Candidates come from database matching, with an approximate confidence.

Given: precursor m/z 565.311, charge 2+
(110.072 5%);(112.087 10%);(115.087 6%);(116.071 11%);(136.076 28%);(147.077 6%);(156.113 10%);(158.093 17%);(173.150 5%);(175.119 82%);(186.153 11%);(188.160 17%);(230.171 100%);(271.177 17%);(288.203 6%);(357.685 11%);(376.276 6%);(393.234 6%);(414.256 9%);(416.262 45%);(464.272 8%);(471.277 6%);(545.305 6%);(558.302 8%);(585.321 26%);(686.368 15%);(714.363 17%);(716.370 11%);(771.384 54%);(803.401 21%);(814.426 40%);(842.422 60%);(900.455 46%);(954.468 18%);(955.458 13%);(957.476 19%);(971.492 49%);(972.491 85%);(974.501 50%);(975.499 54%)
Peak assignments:
112.087 imm(R-17)
158.093 y1-17
175.119 y1
230.171 whole tag
271.177 y2-17
288.203 y2
414.256 b2
416.262 y4
471.277 b3
545.305 y5
585.321 b4
686.368 a5
714.363 b5
716.370 y7
771.384 b6
803.401 y8
814.426 a7
842.422 b7
Proposed sequence: (+229.16)-PSGNEGAIR (0.99)
Mods: a TMT 6/10/11-plex tag on the N-terminus; Formula: C44[13C]4H81N14[15N]O16; Calculated monoisotopic mass: 1128.6090 Da; Bonds covered: 8 of 8

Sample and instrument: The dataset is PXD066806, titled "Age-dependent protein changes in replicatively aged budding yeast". This sample is of Saccharomyces cerevisiae origin. Sample conditions: strain: BY4743 (diploid); material: isolated nuclei. Digestion protease: trypsin. Instrument = Q Exactive.